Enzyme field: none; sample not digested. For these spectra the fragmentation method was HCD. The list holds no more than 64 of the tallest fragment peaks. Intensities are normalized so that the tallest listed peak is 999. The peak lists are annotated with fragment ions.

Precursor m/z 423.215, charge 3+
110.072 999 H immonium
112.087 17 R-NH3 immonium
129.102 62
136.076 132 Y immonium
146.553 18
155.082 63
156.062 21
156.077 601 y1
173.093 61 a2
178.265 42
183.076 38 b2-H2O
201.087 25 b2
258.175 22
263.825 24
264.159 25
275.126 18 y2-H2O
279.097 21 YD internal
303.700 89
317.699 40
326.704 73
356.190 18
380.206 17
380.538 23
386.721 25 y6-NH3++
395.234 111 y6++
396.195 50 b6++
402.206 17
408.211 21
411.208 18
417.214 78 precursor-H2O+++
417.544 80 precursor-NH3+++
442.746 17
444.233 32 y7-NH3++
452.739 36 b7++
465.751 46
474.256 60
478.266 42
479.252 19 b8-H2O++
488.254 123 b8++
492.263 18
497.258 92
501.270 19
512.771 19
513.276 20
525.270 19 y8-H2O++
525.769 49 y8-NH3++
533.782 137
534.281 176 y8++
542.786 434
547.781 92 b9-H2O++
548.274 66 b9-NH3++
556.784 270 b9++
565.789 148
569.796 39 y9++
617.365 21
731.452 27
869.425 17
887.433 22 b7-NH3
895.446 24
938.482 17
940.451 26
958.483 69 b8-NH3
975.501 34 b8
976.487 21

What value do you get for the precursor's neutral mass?
1266.623 Da, obtained as 3 × (m/z − 1.00728).

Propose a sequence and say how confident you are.
EAYDRRLAHH (very strong)